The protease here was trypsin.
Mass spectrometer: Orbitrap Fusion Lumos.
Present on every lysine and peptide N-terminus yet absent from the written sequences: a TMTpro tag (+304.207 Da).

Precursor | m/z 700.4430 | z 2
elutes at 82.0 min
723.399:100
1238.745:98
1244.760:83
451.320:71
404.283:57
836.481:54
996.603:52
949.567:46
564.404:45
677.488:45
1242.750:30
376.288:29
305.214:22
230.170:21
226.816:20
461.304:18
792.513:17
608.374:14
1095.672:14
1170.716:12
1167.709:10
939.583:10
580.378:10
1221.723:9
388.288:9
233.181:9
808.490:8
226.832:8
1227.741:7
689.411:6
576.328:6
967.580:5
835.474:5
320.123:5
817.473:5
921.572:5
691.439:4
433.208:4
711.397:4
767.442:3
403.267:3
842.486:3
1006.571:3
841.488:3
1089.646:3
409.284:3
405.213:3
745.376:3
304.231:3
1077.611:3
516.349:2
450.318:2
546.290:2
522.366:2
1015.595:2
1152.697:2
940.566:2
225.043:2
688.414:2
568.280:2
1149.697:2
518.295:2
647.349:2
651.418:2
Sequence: VGFDILK
Chance of being right: 99%
Alternative assignments: none
Modified residues: only the fixed ones | Calculated monoisotopic mass: 1398.8732 Da | Mass error: -1.2 ppm | Share of listed intensity explained: 59% | Bonds covered: 6 of 6 | Precursor neutral mass: 1398.871 Da | Order not shown by the fragments: none
Annotated peaks:
b4	723.399
y1	451.320
b1	404.283
b5	836.481
y6	996.603
b6	949.567
y2	564.404
y3	677.488
a1	376.288
cleaved tag	305.214
b2	461.304
y4	792.513
b3	608.374
y5	939.583
a3	580.378
a5	808.490
int. GFD	320.123
y5-H2O	921.572
prec-H2O^2	691.439
int. GFDI	433.208